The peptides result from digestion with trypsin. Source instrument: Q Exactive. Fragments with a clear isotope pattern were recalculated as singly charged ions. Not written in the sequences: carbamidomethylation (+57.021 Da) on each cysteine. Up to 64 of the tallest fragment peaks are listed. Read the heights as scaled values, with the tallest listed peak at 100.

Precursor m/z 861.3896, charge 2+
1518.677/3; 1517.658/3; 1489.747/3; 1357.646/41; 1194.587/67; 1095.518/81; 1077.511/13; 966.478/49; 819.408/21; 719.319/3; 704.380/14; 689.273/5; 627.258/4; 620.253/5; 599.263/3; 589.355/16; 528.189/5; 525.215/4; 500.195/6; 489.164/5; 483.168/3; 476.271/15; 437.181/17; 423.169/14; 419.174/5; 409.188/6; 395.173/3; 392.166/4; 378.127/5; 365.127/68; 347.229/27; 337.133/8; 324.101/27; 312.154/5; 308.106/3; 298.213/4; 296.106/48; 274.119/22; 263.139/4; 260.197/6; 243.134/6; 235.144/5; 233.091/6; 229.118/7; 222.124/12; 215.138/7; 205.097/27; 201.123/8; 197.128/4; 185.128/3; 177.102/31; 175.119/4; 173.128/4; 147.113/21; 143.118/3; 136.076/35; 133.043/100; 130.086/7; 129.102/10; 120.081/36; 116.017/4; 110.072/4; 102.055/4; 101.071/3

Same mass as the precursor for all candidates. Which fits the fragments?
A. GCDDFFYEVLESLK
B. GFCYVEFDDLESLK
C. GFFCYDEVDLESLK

(B)
Matched ions (b and y): 5 for A, 15 for B and 8 for C.

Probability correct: 99%
Assigned peaks:
102.055 → immonium E
120.081 → immonium F
129.102 → y1-H2O
130.086 → y1-NH3
133.043 → immonium C(cam)
136.076 → immonium Y
147.113 → y1
173.128 → int(SL-CO)
177.102 → a2
201.123 → int(SL)
205.097 → b2
215.138 → int(LE-CO)
229.118 → int(VE)
235.144 → int(YV-CO)
243.134 → int(LE)
260.197 → y2
263.139 → int(YV)
296.106 → int(CY-CO)
308.106 → int(FC)
324.101 → int(CY)
337.133 → a3
347.229 → y3
365.127 → b3
378.127 → int(FDD)
423.169 → int(CYV)
476.271 → y4
500.195 → a4
528.189 → b4
589.355 → y5
599.263 → a5
627.258 → b5
704.380 → y6
819.408 → y7
966.478 → y8
1077.511 → y9-H2O
1095.518 → y9
1194.587 → y10
1357.646 → y11